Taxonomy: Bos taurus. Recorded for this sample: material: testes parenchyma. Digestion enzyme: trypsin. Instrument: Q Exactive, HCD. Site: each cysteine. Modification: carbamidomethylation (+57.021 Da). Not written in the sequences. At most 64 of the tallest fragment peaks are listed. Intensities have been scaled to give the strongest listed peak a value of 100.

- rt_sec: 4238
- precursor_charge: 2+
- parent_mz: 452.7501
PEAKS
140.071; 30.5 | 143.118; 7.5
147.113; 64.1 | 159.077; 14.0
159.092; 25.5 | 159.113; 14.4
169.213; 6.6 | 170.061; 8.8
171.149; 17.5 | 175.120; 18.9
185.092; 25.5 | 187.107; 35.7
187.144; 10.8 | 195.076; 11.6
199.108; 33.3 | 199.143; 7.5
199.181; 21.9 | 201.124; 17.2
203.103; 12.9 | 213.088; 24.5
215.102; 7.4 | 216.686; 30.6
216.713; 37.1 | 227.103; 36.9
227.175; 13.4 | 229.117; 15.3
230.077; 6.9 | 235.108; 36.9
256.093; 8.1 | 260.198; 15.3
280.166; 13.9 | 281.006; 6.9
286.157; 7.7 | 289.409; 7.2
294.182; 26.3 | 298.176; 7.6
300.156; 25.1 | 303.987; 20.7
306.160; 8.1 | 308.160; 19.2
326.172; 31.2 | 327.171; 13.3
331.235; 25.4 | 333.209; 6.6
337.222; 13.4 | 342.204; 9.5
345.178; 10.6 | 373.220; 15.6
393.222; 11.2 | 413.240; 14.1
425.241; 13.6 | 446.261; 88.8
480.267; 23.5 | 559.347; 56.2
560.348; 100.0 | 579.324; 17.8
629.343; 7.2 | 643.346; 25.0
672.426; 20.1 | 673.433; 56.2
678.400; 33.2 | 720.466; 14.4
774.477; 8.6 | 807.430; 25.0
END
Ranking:
1. PEVVWFK - 0.99
Monoisotopic mass: 903.4854 Da
Matched intensity: 24%
Precursor neutral mass: 903.486 Da
Specificity: one end was not made by the enzyme
Assigned peaks: y1 147.113 | imm. W 159.092 | a2 199.108 | b2 227.103 | y2 294.182 | a3 298.176 | b3-H2O 308.160 | b3 326.172 | b4 425.241 | y3 480.267 | y4 579.324 | y5 678.400